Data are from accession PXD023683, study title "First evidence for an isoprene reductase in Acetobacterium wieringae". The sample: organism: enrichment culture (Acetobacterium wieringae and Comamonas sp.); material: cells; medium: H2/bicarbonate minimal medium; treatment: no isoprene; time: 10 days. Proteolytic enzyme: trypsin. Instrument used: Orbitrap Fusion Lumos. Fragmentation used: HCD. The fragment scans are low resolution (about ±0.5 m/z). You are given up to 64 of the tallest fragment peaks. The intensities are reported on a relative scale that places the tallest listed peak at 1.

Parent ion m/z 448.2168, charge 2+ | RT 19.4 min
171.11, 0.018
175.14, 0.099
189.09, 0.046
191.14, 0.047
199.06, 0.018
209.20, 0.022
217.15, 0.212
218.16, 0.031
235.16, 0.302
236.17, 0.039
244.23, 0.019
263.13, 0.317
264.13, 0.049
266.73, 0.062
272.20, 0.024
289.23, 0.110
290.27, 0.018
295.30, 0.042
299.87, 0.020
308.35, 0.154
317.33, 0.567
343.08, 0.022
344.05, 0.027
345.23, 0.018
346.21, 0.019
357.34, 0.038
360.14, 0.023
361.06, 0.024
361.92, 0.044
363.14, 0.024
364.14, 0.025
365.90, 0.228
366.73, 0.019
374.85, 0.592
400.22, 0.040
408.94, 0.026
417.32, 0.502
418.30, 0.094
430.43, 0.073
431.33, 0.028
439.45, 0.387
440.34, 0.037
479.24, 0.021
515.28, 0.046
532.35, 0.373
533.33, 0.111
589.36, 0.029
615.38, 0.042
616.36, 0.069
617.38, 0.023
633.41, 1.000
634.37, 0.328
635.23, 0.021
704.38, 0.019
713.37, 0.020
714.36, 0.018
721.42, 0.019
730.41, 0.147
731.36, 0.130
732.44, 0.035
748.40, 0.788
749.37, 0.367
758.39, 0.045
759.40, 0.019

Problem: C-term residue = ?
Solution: Arginine [R].

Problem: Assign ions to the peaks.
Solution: y1 at 175.14, y2 at 289.23, y3 at 417.32, y4 at 532.35, y4^2 at 266.73, y5 at 633.41, y5^2 at 317.33, y6 at 748.40, y6^2 at 374.85, b2 at 263.13, b3 at 364.14, b4 at 479.24, y2-NH3 at 272.20, y3-NH3 at 400.22, y4-NH3 at 515.28, y5-H2O at 615.38, y5-NH3 at 616.36, y5-H2O^2 at 308.35, y6-H2O at 730.41, y6-H2O^2 at 365.90, b3-H2O at 346.21, b5-H2O at 589.36, a2 at 235.16, p-H2O^2 at 439.45, y3 M+1 at 418.30, y4 M+1 at 533.33, y5-NH3 M+1 at 617.38, y5 M+1 at 634.37, y6 M+1 at 749.37

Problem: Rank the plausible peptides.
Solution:
1. FDTDKNR: 99%